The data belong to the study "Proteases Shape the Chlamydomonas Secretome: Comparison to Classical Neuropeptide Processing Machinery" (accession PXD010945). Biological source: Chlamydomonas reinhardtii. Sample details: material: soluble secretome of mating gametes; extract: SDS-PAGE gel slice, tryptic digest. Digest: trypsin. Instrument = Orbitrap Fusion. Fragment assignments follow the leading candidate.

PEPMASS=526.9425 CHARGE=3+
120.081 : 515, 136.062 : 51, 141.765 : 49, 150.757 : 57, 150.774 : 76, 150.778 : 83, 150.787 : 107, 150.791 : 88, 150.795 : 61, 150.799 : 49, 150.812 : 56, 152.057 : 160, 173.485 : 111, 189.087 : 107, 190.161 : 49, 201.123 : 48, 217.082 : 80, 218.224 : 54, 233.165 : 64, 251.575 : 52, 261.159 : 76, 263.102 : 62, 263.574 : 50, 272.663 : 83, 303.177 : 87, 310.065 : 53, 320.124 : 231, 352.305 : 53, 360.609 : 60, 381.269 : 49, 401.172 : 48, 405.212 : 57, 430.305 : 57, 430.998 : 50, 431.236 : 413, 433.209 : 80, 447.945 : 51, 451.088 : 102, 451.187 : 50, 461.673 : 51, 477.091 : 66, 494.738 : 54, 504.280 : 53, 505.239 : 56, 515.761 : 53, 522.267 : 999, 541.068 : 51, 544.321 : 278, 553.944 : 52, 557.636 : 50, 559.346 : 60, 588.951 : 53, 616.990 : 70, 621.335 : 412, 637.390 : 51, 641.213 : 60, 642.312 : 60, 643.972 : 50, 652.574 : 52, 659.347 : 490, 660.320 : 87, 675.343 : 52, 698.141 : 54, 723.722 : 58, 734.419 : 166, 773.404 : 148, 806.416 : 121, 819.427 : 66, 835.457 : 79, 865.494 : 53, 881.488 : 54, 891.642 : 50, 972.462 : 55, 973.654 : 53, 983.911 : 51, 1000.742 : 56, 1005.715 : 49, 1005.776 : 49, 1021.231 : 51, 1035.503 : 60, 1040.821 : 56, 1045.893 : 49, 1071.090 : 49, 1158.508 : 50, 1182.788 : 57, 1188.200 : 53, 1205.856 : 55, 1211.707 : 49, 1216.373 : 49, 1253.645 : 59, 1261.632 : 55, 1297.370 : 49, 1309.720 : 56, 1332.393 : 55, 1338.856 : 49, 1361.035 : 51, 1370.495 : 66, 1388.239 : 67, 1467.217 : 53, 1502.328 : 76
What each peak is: 303.177 = y2 +QR, 431.236 = y3 +Q, 544.321 = y4 +I, 272.663 = y4²⁺, 659.347 = y5 +D, 806.416 = y6 +F, 217.082 = b2 +SE, 660.320 = b6, 773.404 = b7 +L, 1035.503 = b9 +FD, 642.312 = b6-H2O, 189.087 = a2, 120.081 = F immonium
ID: SEDKVTLFDIQQR
Confidence in the match: 99%
Monoisotopic mass: 1577.8049 Da
Bond coverage: 7 of 12
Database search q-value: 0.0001
From protein: Coatomer subunit alpha (CHLRE_13g565850v5, A0A2K3CZA0)
Residues: 471-483
Stretches of unproven order: S1-E2, D3-T6, Q12-R13
Apparently also in the isolation window: GDFLVPSYR/2 at m/z 527.27, with 320.124 = b3, 433.209 = b4, 522.267 = y4, 621.335 = y5, 734.419 = y6, 881.488 = y7